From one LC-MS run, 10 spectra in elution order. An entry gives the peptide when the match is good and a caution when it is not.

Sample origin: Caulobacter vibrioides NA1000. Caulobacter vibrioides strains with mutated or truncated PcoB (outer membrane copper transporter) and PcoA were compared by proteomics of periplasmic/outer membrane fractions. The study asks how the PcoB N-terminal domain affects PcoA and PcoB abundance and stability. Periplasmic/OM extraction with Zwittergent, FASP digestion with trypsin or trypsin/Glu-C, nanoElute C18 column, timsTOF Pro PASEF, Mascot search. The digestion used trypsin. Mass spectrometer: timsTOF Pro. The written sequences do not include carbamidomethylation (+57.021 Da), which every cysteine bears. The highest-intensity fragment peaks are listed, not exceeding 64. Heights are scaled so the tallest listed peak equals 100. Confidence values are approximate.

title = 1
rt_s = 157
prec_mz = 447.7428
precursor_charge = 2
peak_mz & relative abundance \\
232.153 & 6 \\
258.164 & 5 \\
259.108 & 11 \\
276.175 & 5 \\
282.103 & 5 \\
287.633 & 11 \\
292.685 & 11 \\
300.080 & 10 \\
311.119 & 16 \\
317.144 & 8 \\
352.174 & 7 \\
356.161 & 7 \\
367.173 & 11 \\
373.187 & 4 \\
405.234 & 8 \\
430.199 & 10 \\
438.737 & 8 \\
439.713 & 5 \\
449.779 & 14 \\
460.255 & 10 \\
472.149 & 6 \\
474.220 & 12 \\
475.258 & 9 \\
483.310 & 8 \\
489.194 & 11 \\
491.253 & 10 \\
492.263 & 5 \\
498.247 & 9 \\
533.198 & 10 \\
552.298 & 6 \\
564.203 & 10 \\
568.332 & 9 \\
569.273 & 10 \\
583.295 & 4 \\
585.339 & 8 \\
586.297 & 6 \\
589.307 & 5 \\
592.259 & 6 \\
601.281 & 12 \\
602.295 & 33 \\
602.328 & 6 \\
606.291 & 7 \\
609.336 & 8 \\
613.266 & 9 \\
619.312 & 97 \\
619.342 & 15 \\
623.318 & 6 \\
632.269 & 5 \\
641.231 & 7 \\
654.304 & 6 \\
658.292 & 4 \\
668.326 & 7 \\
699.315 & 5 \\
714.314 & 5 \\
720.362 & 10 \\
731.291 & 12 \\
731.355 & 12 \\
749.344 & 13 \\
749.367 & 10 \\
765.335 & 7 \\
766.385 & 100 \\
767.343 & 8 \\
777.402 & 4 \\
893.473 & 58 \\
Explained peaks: 317.144 [internal-QTS] | 352.174 [b6-NH3++] | 373.187 [y3-NH3] | 438.737 [prec-H2O++] | 491.253 [y4] | 619.312 [y5] | 720.362 [b6] | 749.344 [y6-NH3] | 766.385 [y6]
Proposed peptide: KFQTSQR
Assignment confidence: more likely than not, 70%
Not ruled out: none close

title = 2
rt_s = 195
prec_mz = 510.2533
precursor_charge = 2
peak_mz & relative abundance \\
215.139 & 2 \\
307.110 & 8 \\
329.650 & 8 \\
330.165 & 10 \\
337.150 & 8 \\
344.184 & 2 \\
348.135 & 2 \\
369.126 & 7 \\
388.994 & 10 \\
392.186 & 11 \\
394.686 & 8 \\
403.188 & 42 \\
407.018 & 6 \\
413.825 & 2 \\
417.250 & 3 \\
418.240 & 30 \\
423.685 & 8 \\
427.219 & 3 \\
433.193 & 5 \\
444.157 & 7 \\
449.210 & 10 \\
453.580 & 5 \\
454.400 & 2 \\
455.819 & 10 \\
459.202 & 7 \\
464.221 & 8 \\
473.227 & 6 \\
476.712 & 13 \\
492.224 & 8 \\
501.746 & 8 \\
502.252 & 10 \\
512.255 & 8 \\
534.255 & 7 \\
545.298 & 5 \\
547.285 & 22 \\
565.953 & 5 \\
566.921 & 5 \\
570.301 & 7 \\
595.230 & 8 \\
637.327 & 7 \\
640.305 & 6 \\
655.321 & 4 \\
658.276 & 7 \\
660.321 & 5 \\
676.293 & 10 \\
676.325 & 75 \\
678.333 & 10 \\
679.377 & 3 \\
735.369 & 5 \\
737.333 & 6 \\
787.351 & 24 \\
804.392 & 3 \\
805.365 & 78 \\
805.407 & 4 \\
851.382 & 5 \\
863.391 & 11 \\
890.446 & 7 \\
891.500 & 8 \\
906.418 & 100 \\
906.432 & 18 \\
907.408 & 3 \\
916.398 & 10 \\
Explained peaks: no ion series assigned
Proposed peptide: none found

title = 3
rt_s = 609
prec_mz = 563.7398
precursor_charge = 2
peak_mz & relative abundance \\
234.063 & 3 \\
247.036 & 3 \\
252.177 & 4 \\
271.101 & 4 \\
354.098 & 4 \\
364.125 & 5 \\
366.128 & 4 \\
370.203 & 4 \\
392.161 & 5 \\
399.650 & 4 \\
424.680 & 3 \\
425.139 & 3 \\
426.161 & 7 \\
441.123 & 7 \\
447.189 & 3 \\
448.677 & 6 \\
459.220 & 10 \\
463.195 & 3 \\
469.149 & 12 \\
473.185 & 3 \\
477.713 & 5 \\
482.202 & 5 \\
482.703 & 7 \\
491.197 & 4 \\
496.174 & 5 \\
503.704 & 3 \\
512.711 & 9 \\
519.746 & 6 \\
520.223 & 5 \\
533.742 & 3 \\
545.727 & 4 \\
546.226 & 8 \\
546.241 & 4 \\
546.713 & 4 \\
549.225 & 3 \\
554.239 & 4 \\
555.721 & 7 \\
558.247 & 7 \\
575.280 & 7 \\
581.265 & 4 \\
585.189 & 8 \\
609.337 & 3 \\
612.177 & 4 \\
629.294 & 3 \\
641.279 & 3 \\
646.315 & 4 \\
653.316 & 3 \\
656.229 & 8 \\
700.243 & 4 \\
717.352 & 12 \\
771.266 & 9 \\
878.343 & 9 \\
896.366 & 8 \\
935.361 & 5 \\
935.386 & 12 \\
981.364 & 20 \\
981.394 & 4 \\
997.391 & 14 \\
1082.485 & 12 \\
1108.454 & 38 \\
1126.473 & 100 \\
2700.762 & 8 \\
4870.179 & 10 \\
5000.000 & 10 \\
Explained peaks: no ion series assigned
Proposed peptide: no reliable match

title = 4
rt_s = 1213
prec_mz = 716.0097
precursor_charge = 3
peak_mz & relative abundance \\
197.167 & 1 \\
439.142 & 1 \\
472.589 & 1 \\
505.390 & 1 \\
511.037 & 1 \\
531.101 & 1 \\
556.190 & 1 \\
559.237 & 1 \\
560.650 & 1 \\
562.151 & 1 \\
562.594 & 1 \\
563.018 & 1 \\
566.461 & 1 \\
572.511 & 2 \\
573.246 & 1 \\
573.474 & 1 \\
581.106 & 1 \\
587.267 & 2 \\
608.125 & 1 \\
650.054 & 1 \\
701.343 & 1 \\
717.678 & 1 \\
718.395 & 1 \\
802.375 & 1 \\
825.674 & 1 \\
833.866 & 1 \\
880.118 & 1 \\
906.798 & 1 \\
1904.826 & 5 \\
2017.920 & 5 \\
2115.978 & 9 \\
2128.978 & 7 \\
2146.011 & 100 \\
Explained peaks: no ion series assigned
Proposed peptide: no confident match

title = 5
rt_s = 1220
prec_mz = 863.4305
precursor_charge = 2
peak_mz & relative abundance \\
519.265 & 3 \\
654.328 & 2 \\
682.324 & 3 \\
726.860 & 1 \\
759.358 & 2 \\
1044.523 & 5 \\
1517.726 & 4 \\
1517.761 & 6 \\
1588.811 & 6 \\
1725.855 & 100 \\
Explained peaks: no ion series assigned
Proposed peptide: unknown

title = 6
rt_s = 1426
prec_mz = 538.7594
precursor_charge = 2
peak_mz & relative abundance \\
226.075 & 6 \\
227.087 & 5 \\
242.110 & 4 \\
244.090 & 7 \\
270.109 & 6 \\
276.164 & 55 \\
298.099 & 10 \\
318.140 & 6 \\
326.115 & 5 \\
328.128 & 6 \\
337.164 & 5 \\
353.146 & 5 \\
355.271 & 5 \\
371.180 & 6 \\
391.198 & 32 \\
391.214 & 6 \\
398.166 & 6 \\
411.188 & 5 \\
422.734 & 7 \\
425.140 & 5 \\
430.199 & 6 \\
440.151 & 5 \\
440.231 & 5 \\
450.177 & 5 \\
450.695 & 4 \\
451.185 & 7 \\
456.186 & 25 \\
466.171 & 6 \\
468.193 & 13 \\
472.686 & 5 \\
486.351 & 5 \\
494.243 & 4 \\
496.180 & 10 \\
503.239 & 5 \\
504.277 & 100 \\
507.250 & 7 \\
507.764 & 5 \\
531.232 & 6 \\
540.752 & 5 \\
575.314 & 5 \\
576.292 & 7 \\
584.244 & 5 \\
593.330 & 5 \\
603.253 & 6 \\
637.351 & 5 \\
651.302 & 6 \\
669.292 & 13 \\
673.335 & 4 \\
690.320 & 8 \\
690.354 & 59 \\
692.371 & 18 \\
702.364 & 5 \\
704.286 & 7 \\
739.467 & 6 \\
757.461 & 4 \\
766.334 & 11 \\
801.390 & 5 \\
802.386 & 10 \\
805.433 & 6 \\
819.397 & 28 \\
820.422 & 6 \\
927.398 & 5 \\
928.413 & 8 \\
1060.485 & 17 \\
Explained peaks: no ion series assigned
Proposed peptide: not identified

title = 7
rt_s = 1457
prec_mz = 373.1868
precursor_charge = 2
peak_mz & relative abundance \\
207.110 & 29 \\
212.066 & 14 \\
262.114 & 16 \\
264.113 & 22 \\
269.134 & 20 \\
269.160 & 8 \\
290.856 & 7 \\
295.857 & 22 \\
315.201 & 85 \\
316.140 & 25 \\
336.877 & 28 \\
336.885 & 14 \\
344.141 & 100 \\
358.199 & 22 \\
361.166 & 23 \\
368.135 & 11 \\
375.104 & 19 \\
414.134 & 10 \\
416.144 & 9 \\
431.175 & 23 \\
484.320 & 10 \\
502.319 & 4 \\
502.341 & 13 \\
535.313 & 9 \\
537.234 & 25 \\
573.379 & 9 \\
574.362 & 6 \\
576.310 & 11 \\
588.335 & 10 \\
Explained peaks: no ion series assigned
Proposed peptide: none found

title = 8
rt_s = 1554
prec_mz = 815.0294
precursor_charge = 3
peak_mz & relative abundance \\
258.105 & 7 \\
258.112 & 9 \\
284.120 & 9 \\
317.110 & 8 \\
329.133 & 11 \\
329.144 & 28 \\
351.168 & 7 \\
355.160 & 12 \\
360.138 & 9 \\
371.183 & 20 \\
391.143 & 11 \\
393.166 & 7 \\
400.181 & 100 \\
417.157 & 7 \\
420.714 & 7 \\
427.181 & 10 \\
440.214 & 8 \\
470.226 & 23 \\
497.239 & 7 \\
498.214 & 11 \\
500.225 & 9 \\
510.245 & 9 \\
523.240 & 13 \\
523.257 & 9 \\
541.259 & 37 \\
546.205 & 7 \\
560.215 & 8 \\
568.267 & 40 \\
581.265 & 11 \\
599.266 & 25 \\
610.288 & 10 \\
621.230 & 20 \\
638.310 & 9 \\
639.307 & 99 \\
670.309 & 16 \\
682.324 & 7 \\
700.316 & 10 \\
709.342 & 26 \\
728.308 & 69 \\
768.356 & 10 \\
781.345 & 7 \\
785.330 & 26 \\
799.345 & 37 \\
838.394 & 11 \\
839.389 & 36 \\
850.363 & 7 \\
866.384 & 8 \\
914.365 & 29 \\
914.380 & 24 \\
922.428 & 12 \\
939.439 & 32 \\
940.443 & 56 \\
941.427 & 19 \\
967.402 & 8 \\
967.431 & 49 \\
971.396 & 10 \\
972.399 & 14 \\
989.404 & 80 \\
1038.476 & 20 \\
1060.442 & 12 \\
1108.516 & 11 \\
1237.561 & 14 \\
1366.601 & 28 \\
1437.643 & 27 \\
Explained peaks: no ion series assigned
Proposed peptide: none found

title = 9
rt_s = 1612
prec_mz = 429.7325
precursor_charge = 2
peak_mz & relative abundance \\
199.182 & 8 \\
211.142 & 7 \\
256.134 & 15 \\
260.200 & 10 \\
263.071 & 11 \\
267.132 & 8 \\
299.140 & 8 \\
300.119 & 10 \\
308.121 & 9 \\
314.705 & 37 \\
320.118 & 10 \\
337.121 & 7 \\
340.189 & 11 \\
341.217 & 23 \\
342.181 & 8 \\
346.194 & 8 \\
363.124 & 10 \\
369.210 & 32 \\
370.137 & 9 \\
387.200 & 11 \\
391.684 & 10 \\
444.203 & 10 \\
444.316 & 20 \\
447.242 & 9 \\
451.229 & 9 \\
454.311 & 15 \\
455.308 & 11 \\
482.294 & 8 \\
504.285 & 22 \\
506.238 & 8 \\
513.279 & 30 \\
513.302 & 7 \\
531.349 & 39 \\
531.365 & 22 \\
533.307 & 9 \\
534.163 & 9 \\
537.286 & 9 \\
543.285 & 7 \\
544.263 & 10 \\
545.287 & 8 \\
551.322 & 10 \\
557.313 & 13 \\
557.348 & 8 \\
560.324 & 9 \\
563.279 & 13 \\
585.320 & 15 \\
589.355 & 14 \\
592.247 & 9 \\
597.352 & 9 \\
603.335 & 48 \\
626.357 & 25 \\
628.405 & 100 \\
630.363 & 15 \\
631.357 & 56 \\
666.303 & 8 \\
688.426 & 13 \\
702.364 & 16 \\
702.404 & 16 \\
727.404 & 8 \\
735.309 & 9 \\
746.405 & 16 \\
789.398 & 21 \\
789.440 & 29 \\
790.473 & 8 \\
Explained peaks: 260.200 [y2] | 300.119 [a3] | 314.705 [y6++] | 444.316 [y4] | 482.294 [internal-PSALL] | 531.349 [y5] | 628.405 [y6]
Proposed peptide: DDPSALLK
Assignment confidence: more likely than not, 65%
Not ruled out: none close

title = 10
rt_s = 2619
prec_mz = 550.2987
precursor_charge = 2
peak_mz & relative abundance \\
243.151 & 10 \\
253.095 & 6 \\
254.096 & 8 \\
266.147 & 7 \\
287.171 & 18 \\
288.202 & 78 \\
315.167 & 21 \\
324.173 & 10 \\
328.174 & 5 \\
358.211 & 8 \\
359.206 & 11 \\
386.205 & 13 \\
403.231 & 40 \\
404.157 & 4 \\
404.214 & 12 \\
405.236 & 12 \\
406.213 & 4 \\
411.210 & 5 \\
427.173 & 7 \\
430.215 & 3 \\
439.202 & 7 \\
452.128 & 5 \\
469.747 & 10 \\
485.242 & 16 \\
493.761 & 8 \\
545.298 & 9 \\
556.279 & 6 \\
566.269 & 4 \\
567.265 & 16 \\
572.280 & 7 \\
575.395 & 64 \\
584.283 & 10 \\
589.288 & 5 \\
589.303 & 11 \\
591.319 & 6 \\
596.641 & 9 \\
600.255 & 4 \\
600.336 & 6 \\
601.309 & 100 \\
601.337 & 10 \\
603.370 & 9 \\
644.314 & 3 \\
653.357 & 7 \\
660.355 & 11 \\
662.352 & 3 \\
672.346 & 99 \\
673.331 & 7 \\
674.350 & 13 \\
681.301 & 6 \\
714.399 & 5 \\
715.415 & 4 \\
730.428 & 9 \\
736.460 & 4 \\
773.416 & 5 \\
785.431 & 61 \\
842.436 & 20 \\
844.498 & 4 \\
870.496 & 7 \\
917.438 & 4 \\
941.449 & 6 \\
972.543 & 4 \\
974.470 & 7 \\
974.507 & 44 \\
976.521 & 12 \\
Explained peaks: no ion series assigned
Proposed peptide: no peptide assigned